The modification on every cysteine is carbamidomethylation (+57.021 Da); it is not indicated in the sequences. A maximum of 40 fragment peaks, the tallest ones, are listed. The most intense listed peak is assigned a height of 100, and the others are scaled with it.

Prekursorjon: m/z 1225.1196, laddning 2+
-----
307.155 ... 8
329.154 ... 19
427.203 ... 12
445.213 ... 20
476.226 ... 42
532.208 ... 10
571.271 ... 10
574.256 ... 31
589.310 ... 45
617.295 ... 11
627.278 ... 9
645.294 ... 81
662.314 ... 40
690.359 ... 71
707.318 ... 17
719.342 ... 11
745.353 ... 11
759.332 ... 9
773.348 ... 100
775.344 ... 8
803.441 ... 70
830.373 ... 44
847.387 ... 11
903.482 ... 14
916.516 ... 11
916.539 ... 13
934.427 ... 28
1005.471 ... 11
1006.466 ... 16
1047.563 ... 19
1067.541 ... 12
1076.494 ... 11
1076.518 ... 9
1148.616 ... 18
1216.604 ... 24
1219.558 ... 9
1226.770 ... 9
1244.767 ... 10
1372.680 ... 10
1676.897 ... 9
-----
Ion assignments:
m/z 329.154: y3
m/z 476.226: y4
m/z 589.310: y5
m/z 690.359: y6
m/z 803.441: y7
m/z 916.516: y8
m/z 1047.563: y9
m/z 1148.616: y10
m/z 1676.897: y15
m/z 1067.541: y19 2+
m/z 445.213: b4
m/z 574.256: b5
m/z 645.294: b6
m/z 773.348: b7
m/z 830.373: b8
m/z 427.203: b4-H2O
m/z 627.278: b6-H2O
m/z 617.295: a6
m/z 745.353: a7
m/z 1216.604: p-NH3 2+
Putative peptide: AMLEEAQGPINFTMLLTLFGD(-h2o)R [80%]; or anything else [20%]
Measured neutral mass: 2448.225 Da

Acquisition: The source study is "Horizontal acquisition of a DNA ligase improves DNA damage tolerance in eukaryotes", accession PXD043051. Origin (species): Adineta vaga. Sample conditions: material: whole animal soluble protein extract. The sample was digested using trypsin. The peptides were measured on timsTOF Pro.